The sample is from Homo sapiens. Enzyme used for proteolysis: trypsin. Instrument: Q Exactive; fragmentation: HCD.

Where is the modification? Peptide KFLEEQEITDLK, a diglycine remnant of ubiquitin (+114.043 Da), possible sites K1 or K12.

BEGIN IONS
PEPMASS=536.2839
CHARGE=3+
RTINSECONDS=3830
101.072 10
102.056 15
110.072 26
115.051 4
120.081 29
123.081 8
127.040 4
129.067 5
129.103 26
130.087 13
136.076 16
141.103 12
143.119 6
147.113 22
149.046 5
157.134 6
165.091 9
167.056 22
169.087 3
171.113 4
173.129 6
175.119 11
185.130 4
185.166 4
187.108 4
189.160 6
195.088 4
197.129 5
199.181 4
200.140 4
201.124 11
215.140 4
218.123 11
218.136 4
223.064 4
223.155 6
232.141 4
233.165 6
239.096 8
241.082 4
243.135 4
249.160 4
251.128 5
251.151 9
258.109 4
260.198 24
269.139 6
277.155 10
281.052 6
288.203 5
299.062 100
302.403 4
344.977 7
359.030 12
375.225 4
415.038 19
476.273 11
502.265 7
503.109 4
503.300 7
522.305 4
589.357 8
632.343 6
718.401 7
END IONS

The peptide is K[GG]FLEEQEITDLK; the site is K1. The observation of y(1) at 147.113, y(2) at 260.198 and y(4) at 476.273 is consistent with K1 and inconsistent with K12.

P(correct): 99%
Assignments: 101.072 = Imm-Q | 102.056 = Imm-E | 120.081 = Imm-F | 129.103 = y(1)-H2O | 130.087 = y(1)-NH3 | 147.113 = y(1) | 260.198 = y(2) | 375.225 = y(3) | 476.273 = y(4) | 503.300 = b(3) | 589.357 = y(5) | 632.343 = b(4) | 718.401 = y(6)